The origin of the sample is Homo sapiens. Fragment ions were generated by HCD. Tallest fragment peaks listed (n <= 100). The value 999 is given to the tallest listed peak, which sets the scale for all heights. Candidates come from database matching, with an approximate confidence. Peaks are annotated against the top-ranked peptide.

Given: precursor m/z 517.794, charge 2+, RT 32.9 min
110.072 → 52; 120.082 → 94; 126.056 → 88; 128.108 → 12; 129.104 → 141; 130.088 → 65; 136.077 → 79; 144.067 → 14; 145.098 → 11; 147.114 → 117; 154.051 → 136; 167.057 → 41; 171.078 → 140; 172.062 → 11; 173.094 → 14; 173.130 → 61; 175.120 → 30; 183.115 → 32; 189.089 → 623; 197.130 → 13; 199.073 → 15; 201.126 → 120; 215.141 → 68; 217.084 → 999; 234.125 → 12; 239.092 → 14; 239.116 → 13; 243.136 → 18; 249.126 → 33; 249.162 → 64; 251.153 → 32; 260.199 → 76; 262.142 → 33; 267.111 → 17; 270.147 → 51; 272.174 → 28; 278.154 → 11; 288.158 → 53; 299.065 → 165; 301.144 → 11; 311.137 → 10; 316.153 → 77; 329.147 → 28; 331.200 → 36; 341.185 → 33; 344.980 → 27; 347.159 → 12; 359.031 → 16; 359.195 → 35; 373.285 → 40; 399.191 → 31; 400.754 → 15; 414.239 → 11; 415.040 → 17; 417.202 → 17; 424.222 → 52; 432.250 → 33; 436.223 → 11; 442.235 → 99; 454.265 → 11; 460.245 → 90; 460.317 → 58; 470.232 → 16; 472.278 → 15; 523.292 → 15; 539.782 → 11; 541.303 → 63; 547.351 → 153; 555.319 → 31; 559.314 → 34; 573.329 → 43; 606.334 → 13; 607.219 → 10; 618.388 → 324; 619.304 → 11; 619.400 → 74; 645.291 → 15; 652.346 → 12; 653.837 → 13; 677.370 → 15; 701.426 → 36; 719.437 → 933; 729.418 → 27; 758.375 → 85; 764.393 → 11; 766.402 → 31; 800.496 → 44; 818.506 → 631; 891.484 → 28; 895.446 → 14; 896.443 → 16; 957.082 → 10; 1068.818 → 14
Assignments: 147.114 [y1], 260.199 [y2], 373.285 [y3], 460.317 [y4], 547.351 [y5], 618.388 [y6], 719.437 [y7], 818.506 [y8], 217.084 [b2], 316.153 [b3], 417.202 [b4], 129.104 [y1-18], 130.088 [y1-17], 701.426 [y7-18], 800.496 [y8-18], 400.754 [y8-18^2], 199.073 [b2-18], 399.191 [b4-18], 470.232 [b5-18], 189.089 [a2], 288.158 [a3], 145.098 [int. TA-28], 173.094 [int. TA], 173.130 [int. VT-28], 183.115 [int. VT-18], 201.126 [int. VT], 347.159 [int. TASS], 359.195 [int. VTAS]
ID: SEVTASSLIK (secure, 99%)
Chemical formula: C44H79N11O17; Theoretical neutral mass: 1033.5655 Da; Cleavages seen: 8 of 9; Protein's organism: Homo sapiens; Neutral mass: 1033.573 Da; Order taken from the database: S1-E2